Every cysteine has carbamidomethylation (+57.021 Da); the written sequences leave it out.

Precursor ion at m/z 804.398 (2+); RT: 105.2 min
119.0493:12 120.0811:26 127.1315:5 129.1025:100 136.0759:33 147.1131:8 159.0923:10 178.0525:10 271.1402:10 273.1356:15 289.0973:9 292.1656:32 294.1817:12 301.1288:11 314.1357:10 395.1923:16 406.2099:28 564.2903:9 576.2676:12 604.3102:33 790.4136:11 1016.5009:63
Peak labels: 120.0811 is immonium F | 129.1025 is y1-H2O+ | 136.0759 is immonium Y | 147.1131 is y1+ | 159.0923 is immonium W | 273.1356 is int. NW-CO | 292.1656 is b2+ | 294.1817 is y2+ | 301.1288 is int. NW | 314.1357 is int. PES | 406.2099 is b3+ | 576.2676 is int. PESVY | 604.3102 is y4+ | 790.4136 is y6+ | 1016.5009 is y8+
Candidate: YKNWPESVYFFK, probability 99%
Molecular formula: C81H106N16O19 | Monoisotopic mass: 1606.7820 Da | Matched intensity: 85% | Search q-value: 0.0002 | Protein match: Proteoglycan 4 (PRG4, Q92954) | Residues: 1252-1263 | Observed mass: 1606.781 Da

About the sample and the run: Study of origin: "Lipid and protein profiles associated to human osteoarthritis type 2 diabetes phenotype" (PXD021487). Taxon: Homo sapiens. The protease here was trypsin. Fragmentation by HCD; spectra measured on Q Exactive.